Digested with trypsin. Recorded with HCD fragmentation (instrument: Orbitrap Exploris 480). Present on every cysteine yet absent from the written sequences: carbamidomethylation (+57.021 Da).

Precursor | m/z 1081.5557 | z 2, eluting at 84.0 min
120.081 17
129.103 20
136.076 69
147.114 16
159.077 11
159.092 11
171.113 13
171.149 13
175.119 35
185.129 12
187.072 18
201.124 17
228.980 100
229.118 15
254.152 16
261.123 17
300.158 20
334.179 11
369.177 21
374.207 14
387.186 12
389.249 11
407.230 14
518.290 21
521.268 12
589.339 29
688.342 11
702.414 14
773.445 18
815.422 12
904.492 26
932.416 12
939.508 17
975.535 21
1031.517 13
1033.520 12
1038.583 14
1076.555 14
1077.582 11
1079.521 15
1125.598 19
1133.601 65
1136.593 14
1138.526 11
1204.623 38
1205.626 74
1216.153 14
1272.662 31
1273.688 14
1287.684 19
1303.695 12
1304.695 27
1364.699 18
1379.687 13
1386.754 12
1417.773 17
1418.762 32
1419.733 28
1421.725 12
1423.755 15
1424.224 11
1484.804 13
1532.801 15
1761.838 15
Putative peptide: QESADTILVGITDIAQTMAGK (confidence 0.60); or something else (confidence 0.40)
Neutral mass: 2161.097 Da
Identified fragments: 147.114 (y(1) +K) | 1205.626 (y(12)) | 1304.695 (y(13) +V) | 1417.773 (y(14) +L) | 129.103 (y(1)-H2O) | 688.342 (y(7)-H2O) | 1287.684 (y(13)-NH3)